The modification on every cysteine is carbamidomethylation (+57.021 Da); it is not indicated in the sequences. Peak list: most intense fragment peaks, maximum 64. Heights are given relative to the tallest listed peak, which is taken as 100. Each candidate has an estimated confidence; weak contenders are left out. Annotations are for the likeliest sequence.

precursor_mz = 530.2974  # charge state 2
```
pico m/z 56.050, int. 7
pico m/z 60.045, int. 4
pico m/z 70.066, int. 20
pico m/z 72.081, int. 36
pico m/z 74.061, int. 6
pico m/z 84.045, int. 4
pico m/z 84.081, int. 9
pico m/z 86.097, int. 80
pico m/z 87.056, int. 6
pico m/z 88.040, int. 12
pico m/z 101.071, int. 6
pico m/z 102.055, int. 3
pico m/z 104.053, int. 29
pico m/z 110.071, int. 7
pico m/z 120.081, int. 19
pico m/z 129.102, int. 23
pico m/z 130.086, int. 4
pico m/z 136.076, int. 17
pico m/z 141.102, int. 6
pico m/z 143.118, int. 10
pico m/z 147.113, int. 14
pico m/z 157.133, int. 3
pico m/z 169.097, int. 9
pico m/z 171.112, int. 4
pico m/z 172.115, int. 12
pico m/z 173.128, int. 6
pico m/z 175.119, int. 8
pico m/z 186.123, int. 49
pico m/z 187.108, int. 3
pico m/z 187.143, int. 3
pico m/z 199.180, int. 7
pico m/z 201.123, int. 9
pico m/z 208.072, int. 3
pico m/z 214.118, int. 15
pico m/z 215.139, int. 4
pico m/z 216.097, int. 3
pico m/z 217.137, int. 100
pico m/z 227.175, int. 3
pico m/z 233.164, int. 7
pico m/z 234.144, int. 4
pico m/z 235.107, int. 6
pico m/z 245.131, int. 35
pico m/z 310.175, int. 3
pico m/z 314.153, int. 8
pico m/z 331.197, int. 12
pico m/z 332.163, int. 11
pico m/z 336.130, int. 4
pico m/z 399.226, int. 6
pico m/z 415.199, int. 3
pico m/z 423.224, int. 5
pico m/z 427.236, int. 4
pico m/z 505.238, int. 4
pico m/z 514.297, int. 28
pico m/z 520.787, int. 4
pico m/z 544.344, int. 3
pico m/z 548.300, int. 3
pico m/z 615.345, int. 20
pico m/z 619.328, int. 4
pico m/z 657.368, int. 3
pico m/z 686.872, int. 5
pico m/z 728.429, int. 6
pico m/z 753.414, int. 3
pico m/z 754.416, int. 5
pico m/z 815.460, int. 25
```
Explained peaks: y1 +R at 175.12, y4 +PIE at 514.30, y5 +T at 615.35, y6 +L at 728.43, y7 +S at 815.46, b2 +ML at 245.13, b3 +S at 332.16, y7-H2O(2+) at 399.23, b3-H2O at 314.15, b4-H2O at 427.24, a2 at 217.14, internal-LS-CO at 173.13, internal-LT-CO at 187.14, internal-LS at 201.12, internal-LT at 215.14, imm S at 60.05, imm P at 70.07, imm T at 74.06, imm E-H2O at 84.05, imm L/I at 86.10, imm E at 102.06, imm M at 104.05
Candidates:
1) MLSLTPIER | 99%
Modified residues: none
Chemical formula: C46H82N12O14S
Share of listed intensity explained: 53%
Bond coverage: 5 of 8
Taxon: Cryptococcus neoformans
Measured neutral mass: 1058.580 Da
Order not shown by the fragments: M1-L2, P6-E8

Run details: The biological material was derived from Cryptococcus neoformans VNI. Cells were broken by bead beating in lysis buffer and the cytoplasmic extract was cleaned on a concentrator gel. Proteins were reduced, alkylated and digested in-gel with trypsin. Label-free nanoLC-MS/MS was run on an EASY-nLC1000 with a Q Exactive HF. Digestion enzyme: trypsin. These spectra were measured on Q Exactive HF.